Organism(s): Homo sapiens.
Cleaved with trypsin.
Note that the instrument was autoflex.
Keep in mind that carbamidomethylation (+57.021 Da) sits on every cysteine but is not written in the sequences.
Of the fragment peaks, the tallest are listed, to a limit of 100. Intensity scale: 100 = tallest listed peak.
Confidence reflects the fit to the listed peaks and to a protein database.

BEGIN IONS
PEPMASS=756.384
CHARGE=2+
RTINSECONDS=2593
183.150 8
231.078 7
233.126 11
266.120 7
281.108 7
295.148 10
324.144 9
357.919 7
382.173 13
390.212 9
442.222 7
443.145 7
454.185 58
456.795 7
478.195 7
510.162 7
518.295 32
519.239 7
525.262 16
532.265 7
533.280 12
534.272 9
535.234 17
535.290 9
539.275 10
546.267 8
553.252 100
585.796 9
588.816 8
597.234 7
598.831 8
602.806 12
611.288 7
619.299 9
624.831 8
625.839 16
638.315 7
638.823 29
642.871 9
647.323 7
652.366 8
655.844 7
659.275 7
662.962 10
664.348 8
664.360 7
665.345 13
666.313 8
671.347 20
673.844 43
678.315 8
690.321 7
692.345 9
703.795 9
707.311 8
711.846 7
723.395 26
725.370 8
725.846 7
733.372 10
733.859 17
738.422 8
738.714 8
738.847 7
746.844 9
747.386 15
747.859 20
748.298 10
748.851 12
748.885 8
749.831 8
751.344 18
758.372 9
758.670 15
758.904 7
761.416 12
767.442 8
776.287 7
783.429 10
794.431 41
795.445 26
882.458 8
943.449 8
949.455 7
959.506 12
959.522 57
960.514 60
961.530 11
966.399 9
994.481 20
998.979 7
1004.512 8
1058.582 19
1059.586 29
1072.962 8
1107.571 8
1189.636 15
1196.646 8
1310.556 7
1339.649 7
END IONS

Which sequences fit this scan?
1. GAGHMVPTDKPLAAF, probability 0.99

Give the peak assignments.
* 518.295 = y5
* 761.416 = y7
* 959.522 = y9
* 1058.582 = y10
* 1189.636 = y11
* 454.185 = b5
* 553.252 = b6
* 751.344 = b8
* 994.481 = b10
* 546.267 = b11++
* 602.806 = b12++
* 673.844 = b14++
* 525.262 = a6
* 747.386 = p-H2O++
* 652.366 = internal PTDKPL

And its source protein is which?
Lysosomal protective protein (CTSA, P10619), residues 454 to 468.

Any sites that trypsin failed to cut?
Zero missed sites.

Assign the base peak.
mz=553.252; ion=b6; description=the first 6 residues (GAGHMV), charge 1+